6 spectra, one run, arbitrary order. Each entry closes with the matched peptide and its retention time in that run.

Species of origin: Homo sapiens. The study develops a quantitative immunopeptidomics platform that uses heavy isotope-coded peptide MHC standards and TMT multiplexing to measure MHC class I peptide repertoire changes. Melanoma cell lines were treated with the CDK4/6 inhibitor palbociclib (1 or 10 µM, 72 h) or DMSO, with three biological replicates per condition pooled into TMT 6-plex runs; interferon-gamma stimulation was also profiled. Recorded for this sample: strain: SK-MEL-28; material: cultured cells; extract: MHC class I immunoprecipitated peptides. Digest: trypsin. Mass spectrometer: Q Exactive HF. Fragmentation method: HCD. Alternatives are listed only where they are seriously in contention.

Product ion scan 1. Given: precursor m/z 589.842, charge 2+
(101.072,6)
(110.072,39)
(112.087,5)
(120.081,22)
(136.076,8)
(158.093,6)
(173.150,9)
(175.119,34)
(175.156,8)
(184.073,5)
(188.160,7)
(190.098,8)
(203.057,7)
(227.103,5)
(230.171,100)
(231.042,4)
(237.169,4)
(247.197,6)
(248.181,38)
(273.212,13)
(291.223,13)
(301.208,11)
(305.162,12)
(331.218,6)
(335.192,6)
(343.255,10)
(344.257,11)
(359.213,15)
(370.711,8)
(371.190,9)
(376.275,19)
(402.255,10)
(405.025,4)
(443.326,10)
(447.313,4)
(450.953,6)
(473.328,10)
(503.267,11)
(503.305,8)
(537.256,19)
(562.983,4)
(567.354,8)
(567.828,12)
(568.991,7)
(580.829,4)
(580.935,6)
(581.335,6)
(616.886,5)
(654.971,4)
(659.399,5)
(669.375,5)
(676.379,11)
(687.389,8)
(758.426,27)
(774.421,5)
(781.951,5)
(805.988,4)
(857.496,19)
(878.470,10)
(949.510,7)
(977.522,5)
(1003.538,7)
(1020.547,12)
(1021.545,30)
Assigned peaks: 112.087 [imm R-NH3] | 120.081 [imm F] | 158.093 [y1-NH3] | 175.119 [y1] | 230.171 [intact tag] | 273.212 [a1] | 301.208 [b1] | 305.162 [y2-NH3] | 402.255 [b2] | 503.305 [b3] | 659.399 [a5] | 669.375 [b5-H2O] | 676.379 [y6] | 687.389 [b5] | 758.426 [b6] | 857.496 [b7] | 878.470 [y8]
Plausible peptides:
#1 (tmt)-ATTPSAVFR (confident, 99%)
Retention time: 79.1 min

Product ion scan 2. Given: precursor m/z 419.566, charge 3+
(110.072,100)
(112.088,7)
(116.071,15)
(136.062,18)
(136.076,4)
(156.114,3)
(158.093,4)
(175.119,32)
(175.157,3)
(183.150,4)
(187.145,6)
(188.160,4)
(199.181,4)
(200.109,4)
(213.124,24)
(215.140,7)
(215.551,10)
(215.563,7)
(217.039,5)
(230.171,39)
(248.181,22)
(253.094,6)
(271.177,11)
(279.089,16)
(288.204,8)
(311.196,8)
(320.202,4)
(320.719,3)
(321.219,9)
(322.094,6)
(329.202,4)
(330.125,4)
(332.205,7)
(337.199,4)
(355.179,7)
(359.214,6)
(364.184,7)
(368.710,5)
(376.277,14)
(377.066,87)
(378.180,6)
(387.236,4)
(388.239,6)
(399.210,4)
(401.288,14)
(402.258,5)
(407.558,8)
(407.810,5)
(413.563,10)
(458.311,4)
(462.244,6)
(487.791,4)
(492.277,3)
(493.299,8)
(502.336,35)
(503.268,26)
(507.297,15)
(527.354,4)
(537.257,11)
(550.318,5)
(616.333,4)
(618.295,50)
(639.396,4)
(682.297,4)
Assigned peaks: 110.072 [imm H] | 112.088 [imm R-NH3] | 158.093 [y1-NH3] | 175.119 [y1] | 187.145 [int(TL-CO)] | 215.140 [int(TL)] | 230.171 [intact tag] | 253.094 [int(DH)] | 271.177 [y2-NH3] | 288.204 [y2] | 311.196 [y5-H2O++] | 320.202 [y5++] | 368.710 [y6-H2O++] | 378.180 [b5++] | 388.239 [b2] | 401.288 [y3] | 413.563 [precursor-H2O+++] | 502.336 [y4] | 503.268 [b3] | 618.295 [b4] | 639.396 [y5]
Plausible peptides:
#1 (tmt)-GTDDHTLIR (confident, 99%)
Retention time: 51.2 min

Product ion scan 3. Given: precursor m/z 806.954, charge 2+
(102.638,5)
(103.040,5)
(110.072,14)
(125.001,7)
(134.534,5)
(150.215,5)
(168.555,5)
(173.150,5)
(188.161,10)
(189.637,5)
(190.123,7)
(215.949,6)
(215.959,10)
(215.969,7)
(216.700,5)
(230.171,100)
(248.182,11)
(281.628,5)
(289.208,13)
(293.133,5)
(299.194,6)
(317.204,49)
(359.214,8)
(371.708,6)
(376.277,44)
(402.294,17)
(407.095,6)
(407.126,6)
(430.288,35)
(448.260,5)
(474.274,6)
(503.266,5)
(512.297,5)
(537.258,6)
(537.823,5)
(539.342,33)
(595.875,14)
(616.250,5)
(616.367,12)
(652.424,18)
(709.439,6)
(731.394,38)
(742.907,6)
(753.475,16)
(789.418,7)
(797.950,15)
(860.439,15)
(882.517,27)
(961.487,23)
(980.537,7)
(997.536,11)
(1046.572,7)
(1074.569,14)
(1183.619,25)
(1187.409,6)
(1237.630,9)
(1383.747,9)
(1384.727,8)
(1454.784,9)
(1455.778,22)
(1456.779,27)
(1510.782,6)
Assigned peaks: 230.171 [intact tag] | 289.208 [a1] | 317.204 [b1] | 376.277 [y1] | 402.294 [a2] | 430.288 [b2] | 539.342 [y2] | 616.367 [b3] | 652.424 [y3] | 731.394 [b4] | 753.475 [y4] | 797.950 [precursor-H2O++] | 860.439 [b5] | 882.517 [y5] | 961.487 [b6] | 997.536 [y6] | 1046.572 [a7] | 1074.569 [b7] | 1183.619 [y7] | 1237.630 [b8]
Plausible peptides:
#1 (tmt)-SIWDETLYK(tmt) (confident, 99%)
Retention time: 135.3 min

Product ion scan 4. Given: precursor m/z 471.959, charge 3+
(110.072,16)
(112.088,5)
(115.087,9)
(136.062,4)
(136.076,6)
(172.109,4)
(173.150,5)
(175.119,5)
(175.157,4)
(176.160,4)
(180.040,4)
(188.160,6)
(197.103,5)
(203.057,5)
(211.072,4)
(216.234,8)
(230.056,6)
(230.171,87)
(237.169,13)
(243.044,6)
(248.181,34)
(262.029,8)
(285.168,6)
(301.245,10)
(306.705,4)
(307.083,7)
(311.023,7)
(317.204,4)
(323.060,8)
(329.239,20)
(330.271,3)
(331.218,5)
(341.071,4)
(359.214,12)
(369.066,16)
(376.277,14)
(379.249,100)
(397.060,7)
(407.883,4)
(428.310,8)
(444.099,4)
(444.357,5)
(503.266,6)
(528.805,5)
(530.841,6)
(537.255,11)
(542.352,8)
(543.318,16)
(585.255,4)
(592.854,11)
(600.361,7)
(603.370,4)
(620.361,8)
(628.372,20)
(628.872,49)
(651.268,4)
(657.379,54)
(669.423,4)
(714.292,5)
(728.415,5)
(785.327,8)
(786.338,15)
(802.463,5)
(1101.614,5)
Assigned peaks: 112.088 [imm R-NH3] | 230.171 [intact tag] | 237.169 [y2++] | 285.168 [int(AGR)] | 301.245 [a1] | 306.705 [y3-NH3++] | 329.239 [b1] | 376.277 [y1] | 379.249 [y5++] | 428.310 [b2] | 542.352 [b3] | 543.318 [y8++] | 657.379 [b4] | 669.423 [y4-NH3] | 728.415 [b5]
Plausible peptides:
#1 (tmt)-VVNDAGRPK(tmt) (confident, 99%)
Retention time: 49.2 min

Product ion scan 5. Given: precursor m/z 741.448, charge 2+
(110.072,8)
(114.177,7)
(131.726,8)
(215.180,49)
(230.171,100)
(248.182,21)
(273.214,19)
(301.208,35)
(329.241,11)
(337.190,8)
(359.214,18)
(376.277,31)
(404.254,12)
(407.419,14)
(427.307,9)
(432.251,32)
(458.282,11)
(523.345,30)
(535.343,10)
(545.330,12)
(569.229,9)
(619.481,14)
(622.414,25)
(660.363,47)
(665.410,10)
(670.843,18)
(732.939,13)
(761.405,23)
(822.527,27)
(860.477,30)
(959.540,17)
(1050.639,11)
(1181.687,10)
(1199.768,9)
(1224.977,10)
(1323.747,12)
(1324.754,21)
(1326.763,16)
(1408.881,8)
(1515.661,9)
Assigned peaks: 230.171 [intact tag] | 273.214 [a1] | 301.208 [b1] | 376.277 [y1] | 404.254 [a2] | 432.251 [b2] | 523.345 [y2] | 545.330 [b3] | 622.414 [y3] | 660.363 [b4] | 732.939 [precursor-NH3++] | 761.405 [b5] | 822.527 [y5] | 860.477 [b6] | 959.540 [b7] | 1050.639 [y7] | 1181.687 [y8]
Plausible peptides:
#1 (tmt)-AMLDTVVFK(tmt) (confident, 99%)
Retention time: 139.0 min

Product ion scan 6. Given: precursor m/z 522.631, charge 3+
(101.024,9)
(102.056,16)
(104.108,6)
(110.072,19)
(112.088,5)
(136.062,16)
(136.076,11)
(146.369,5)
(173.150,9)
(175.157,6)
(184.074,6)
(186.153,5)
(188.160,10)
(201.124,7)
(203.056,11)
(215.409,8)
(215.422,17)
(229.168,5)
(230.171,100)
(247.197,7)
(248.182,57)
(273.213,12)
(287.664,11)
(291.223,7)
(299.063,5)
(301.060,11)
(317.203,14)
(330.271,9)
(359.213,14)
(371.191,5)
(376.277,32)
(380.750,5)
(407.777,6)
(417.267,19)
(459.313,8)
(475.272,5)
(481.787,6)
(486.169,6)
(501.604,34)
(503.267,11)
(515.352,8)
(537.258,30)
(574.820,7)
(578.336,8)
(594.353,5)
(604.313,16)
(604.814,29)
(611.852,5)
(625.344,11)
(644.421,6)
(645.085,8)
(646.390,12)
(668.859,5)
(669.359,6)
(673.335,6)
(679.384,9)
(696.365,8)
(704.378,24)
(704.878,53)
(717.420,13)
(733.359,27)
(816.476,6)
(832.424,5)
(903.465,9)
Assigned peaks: 102.056 [imm E] | 112.088 [imm R-NH3] | 230.171 [intact tag] | 317.203 [b1] | 376.277 [y1] | 417.267 [y5++] | 475.272 [b3] | 481.787 [y6++] | 515.352 [y2-NH3] | 574.820 [y8++] | 604.313 [b4] | 625.344 [y9++] | 646.390 [y3-NH3] | 733.359 [b5] | 832.424 [b6] | 903.465 [b7]
Plausible peptides:
#1 (tmt)-STGEEVAMRK(tmt) (confident, 99%)
Retention time: 62.7 min